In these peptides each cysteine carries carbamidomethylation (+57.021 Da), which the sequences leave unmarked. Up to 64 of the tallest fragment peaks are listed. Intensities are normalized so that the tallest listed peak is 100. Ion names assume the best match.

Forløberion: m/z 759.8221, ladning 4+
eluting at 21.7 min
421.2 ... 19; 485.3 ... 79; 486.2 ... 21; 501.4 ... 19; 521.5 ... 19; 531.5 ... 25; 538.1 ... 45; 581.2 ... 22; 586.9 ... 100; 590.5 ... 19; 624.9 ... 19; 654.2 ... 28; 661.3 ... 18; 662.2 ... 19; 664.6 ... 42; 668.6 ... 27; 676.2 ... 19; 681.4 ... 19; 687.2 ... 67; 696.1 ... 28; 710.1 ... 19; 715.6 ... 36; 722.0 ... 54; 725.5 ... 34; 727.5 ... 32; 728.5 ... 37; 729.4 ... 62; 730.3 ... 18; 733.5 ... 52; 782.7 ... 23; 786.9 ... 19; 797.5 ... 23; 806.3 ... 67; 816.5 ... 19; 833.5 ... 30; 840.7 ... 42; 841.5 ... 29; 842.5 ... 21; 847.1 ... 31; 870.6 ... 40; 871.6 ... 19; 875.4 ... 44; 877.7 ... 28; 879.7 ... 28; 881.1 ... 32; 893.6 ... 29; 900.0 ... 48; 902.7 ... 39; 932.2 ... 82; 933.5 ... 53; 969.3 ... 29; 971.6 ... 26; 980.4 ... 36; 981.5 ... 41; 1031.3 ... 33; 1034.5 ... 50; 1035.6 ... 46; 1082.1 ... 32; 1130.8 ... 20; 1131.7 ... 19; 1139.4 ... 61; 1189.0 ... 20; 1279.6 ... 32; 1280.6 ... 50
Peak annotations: 590.5 is y5, 727.5 is y6 +H, 421.2 is y8^2 +GG, 969.3 is y9 +K, 806.3 is y14^2, 879.7 is y15^2 +F, 586.9 is y15^3, 980.4 is y17^2 +SD, 654.2 is y17^3, 1031.3 is y18^2 +T, 1139.4 is y20^2 +DT, 1189.0 is y21^2 +V, 501.4 is b4, 661.3 is b5 +C, 875.4 is b7 +VD, 1279.6 is b11, 782.7 is b13^2 +FH, 1034.5 is b17^2, 816.5 is b21^3, 971.6 is y17-18^2
Suggested sequence: (pyro)-QKTCCVDTTSDFHTCQDKGGHCVSPK (near certain)
Error: -1.2 ppm; Neutral mass: 3035.259 Da; Stretches of unproven order: Q1-C4, S10-D11, T14-D17, C22-K26

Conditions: Sample species: Gallus gallus. The study asks how the proteome of the hen egg vitelline membrane changes during 28 days of egg storage at 4 °C and at 20 °C. Membranes from freshly laid eggs and from stored eggs were pooled (six pools of four eggs per condition) and analysed by label-free GeLC-MS/MS in technical triplicate. The sample: strain: Lohmann Tradition laying hens; material: egg vitelline membrane; time: 0 days (freshly laid); treatment: none (freshly laid). Proteins were digested with trypsin. Note that the instrument was LTQ Orbitrap Velos. Fragments were measured at unit resolution, so match them within 0.5 m/z.